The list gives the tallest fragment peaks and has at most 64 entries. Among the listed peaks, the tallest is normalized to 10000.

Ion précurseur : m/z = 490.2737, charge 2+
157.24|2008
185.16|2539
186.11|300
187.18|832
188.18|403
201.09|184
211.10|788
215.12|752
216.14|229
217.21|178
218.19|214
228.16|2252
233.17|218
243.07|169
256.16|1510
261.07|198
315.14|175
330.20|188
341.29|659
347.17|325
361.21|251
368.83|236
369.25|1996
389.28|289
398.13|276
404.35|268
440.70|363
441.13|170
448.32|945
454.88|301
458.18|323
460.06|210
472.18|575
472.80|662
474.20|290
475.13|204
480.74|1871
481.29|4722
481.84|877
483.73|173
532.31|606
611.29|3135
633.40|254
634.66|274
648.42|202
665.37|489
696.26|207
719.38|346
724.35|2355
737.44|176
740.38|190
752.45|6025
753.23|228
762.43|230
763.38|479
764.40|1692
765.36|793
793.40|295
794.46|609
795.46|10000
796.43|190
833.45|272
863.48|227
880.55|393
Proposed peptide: AIALYTEAK (confidence 99%)
Monoisotopic mass: 978.5386 Da
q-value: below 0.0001
Source protein: glutamine--tRNA ligase (AB1Y20_008785, A0AB34ITD5)
Protein positions: 44-52
Organism: Prymnesium parvum
Order taken from the database: A1-I2
Fragment matches: 157.24 = a2, 185.16 = b2, 218.19 = y2, 228.16 = a3, 256.16 = b3, 341.29 = a4, 347.17 = y3, 369.25 = b4, 448.32 = y4, 481.29 = precursor-18^2, 532.31 = b5, 611.29 = y5, 633.40 = b6, 724.35 = y6, 762.43 = b7, 795.46 = y7, 796.43 = y7+i, 833.45 = b8

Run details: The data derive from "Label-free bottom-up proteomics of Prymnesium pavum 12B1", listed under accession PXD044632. Biological source: Prymnesium parvum. The sample: strain: 12B1; material: lyophilized cell pellet; extract: tryptic peptides (urea/SDS lysate). enzyme=trypsin. Instrument: Orbitrap Fusion; fragmentation: CID. The fragment scans are low resolution (about ±0.5 m/z).